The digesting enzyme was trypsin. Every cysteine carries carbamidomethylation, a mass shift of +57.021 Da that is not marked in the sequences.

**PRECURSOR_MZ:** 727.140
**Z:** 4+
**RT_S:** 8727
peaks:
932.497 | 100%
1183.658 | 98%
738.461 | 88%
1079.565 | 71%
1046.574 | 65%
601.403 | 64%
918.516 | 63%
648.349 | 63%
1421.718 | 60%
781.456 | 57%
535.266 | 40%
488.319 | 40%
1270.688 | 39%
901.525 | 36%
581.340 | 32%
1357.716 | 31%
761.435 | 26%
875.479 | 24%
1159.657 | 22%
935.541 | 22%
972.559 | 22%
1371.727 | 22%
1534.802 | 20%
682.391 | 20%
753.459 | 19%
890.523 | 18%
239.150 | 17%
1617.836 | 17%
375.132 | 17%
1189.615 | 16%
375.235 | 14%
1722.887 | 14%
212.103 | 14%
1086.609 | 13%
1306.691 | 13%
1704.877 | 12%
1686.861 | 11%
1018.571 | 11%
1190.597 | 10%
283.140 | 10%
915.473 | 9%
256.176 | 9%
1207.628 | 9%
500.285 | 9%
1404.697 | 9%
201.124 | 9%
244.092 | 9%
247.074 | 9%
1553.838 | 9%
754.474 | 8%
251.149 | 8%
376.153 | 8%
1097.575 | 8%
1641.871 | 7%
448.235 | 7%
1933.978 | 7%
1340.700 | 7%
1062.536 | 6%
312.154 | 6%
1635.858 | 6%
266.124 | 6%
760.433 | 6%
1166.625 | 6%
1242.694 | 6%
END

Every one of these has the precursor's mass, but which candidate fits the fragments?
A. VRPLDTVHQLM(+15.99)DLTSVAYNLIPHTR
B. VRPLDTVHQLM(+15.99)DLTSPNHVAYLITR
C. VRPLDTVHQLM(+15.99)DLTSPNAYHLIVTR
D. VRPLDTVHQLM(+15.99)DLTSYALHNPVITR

Option: C; peptide: VRPLDTVHQLM(+15.99)DLTSPNAYHLIVTR. The matched b and y ions number 15 for A, 18 for B, 23 for C and 16 for D.

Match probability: 99%
Fragment ions:
201.124	internal TV
212.103	internal PN
239.150	b2-17
251.149	internal HL
256.176	b2
266.124	internal HQ
283.140	internal PNA
375.235	y3
376.153	internal LM(+15.99)D
488.319	y4
581.340	b5
601.403	y5
682.391	b6
738.461	y6
753.459	a7
781.456	b7
890.523	a8
901.525	y7
918.516	b8
972.559	y8
1046.574	b9
1086.609	y9
1159.657	b10
1166.625	y10-17
1183.658	y10
1242.694	b11-64
1270.688	y11
1306.691	b11
1357.716	b12-64
1371.727	y12
1404.697	b12-17
1421.718	b12
1534.802	b13
1617.836	b14-18
1635.858	b14
1704.877	b15-18
1722.887	b15
1933.978	b17